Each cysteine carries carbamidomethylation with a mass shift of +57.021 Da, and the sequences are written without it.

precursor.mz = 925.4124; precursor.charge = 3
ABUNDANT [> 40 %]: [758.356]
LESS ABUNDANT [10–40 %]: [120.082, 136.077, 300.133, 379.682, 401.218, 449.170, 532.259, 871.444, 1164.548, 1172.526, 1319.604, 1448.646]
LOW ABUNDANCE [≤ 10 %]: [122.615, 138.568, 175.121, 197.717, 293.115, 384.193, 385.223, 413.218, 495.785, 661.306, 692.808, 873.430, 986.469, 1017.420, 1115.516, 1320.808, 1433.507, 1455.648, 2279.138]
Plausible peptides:
1. ANNITKDDGSFYEFGEDIPEMPER | 99%
PTMs: none | Chemical formula: C120H176N30O44S | Bond coverage: 13 of 23 | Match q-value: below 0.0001 | From protein: Asparagine--tRNA ligase, cytoplasmic (LOC113503013, A0A7E5WIQ6) | Residues: 408-431 | Precursor neutral mass: 2773.215 Da | Stretches of unproven order: A1-N3, T5-Y12, P22-E23
Peaks accounted for:
175.121 → y1
401.218 → y3
532.259 → y4
661.306 → y5
758.356 → y6
379.682 → y6²⁺
871.444 → y7
986.469 → y8
1115.516 → y9
1172.526 → y10
1319.604 → y11
1448.646 → y12
300.133 → b3
413.218 → b4
1455.648 → b13
384.193 → y3-NH3
385.223 → a4
293.115 → int YE
449.170 → int FGED
120.082 → F immonium
136.077 → Y immonium

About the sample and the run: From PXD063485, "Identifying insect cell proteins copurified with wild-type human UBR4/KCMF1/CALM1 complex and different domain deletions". Sample: Trichoplusia ni. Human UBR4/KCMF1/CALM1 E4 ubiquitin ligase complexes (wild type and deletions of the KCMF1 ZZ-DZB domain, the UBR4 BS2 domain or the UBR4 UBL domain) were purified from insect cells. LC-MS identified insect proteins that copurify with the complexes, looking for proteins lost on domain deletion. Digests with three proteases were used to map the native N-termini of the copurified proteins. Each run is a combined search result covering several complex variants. Proteins were cut into peptides with trypsin. Acquired on Orbitrap Exploris 480 with HCD.